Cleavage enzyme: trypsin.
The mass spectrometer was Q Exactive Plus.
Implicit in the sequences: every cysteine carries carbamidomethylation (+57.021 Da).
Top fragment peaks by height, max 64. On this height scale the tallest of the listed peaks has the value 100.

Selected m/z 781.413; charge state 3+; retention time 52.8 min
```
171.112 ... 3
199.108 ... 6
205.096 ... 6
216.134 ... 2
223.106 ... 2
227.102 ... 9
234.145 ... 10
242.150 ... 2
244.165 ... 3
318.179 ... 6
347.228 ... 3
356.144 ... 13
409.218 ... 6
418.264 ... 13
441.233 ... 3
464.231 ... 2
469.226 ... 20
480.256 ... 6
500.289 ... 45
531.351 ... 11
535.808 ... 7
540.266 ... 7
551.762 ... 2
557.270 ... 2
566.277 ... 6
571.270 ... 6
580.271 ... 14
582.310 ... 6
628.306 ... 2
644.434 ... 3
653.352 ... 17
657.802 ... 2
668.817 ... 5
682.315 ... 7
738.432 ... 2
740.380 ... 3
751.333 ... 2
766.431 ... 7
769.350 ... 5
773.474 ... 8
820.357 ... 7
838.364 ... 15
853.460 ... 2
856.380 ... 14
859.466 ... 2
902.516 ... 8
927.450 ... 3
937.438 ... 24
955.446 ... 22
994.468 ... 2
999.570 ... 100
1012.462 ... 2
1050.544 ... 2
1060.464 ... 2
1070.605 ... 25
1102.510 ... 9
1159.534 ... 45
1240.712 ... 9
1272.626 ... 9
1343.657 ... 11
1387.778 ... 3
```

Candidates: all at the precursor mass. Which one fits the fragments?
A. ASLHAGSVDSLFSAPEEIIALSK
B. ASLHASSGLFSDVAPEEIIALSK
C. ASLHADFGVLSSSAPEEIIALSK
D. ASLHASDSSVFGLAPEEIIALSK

Option D. Matched fragment ions of the b and y series: 15 for A, 15 for B, 15 for C and 25 for D.

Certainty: confident, 99%
Labelled peaks:
| m/z | ion |
|---|---|
| 171.112 | internal-GL |
| 199.108 | internal-PE-CO |
| 205.096 | internal-FG |
| 216.134 | y2-H2O |
| 227.102 | internal-PE |
| 234.145 | y2 |
| 242.150 | internal-GLA |
| 244.165 | a3 |
| 318.179 | internal-FGL |
| 347.228 | y3 |
| 356.144 | internal-PEE |
| 409.218 | b4 |
| 418.264 | y4 |
| 469.226 | b10-H2O^2 |
| 480.256 | b5 |
| 500.289 | y9^2 |
| 531.351 | y5 |
| 535.808 | y10^2 |
| 551.762 | b11^2 |
| 571.270 | b12-H2O^2 |
| 580.271 | b12^2 |
| 582.310 | internal-PEEII |
| 644.434 | y6 |
| 653.352 | internal-PEEIIA |
| 682.315 | b7 |
| 751.333 | b8-H2O |
| 769.350 | b8 |
| 773.474 | y7 |
| 838.364 | b9-H2O |
| 856.380 | b9 |
| 902.516 | y8 |
| 927.450 | a10 |
| 937.438 | b10-H2O |
| 955.446 | b10 |
| 999.570 | y9 |
| 1070.605 | y10 |
| 1102.510 | b11 |
| 1159.534 | b12 |
| 1240.712 | y12 |
| 1272.626 | b13 |
| 1343.657 | b14 |
| 1387.778 | y13 |